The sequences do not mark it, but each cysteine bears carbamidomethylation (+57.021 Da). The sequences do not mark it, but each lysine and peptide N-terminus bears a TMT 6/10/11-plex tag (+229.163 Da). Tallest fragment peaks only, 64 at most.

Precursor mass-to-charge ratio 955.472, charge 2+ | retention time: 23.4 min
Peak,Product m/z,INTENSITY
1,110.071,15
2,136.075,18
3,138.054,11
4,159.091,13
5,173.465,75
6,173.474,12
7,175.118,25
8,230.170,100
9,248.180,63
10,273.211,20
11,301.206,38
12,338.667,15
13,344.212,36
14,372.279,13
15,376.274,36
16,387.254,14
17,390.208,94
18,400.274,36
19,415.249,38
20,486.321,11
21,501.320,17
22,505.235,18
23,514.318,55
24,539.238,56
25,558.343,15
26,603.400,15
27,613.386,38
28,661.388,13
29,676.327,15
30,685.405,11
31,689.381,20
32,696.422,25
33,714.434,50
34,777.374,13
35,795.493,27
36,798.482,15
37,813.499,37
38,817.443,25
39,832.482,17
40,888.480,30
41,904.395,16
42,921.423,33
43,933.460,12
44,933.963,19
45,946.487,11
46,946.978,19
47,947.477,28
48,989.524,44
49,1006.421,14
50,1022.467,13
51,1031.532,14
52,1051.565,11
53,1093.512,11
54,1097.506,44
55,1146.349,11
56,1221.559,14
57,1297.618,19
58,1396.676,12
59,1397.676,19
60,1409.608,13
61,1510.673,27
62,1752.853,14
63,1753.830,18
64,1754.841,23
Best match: AVTGMQATPGLDFCGR [very strong, 99%]
Calculated mass: 1908.9389 Da
Intensity explained: 34%
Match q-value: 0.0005
Neutral mass: 1908.929 Da
Residues whose order the peaks leave open: P9-D12, F13-G15
Interpreted peaks: y(1) at 175.118; y(4) at 539.238; y(8) at 921.423; y(9) at 1022.467; y(10) at 1093.512; y(11) at 1221.559; y(14) at 1510.673; b(1) at 301.206; b(2) at 400.274; b(3) at 501.320; b(4) at 558.343; b(5) at 689.381; b(6) at 817.443; b(7) at 888.480; b(8) at 989.524; y(8)-NH3 at 904.395; a(1) at 273.211; a(2) at 372.279; a(5) at 661.388; tag ion at 230.170

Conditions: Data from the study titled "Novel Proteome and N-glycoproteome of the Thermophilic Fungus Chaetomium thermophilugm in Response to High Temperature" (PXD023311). This one is from Thermochaetoides thermophila. Recorded for this sample: strain: CGMCC 3.17990; material: mycelium; medium: CCM medium; time: 3 days growth; temperature: 30, 50 and 55 °C mixed in one TMT set; fraction: 12. Protease used: trypsin. Recorded with HCD fragmentation (instrument: Q Exactive Plus).